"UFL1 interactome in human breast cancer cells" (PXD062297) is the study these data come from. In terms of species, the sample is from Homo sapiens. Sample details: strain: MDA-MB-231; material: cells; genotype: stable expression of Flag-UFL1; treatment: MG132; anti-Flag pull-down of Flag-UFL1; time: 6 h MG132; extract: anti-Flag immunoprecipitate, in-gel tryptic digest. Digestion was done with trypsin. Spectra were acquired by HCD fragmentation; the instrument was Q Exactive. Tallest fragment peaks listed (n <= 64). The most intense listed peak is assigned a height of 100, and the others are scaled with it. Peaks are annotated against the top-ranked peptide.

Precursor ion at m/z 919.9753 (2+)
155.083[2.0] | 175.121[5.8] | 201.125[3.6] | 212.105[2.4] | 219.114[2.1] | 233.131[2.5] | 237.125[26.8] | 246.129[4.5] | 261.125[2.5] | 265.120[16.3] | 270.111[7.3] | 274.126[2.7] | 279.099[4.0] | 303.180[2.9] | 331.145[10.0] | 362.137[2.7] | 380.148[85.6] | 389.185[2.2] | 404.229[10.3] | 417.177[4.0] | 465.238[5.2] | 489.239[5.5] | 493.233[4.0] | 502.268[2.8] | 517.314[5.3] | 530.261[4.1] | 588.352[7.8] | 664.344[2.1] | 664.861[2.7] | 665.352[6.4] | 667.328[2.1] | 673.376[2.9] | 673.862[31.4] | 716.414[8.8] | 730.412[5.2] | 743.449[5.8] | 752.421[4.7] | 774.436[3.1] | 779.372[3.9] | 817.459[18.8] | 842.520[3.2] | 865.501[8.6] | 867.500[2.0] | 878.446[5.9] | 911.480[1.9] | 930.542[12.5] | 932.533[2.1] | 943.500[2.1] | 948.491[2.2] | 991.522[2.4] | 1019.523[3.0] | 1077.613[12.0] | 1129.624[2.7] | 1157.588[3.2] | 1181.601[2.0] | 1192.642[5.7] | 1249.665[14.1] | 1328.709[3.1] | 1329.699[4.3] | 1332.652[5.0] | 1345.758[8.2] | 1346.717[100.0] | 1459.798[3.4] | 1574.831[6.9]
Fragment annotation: 175.121 y1 +R; 303.180 y2 +Q; 404.229 y3 +T; 517.314 y4 +L; 588.352 y5 +A; 716.414 y6 +Q; 817.459 y7 +T; 930.542 y8 +L; 1077.613 y9 +F; 1192.642 y10 +N(deam); 1249.665 y11 +G; 1346.717 y12 +P; 673.862 y12++; 1459.798 y13 +L; 730.412 y13++; 1574.831 y14 +D; 265.120 b2 +TY; 380.148 b3 +D; 493.233 b4 +L; 1328.709 y12-H2O; 1329.699 y12-NH3; 664.861 y12-H2O++; 665.352 y12-NH3++; 362.137 b3-H2O; 237.125 a2; 465.238 a4; 155.083 int PG; 270.111 int PGN(deam); 279.099 int YD; 489.239 int YDLP; 530.261 int PGN(deam)FL
What it could be:
1. TYDLPGN(deam)FLTQALTQR	99%
Formula: C82H127N21O27; Monoisotopic mass: 1837.9210 Da; Cleavages seen: 14 of 15; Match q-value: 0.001; Source protein: E3 UFM1-protein ligase 1 (UFL1, O94874); Position in protein: 145-160; Organism: Homo sapiens; Order not shown by the fragments: T1-Y2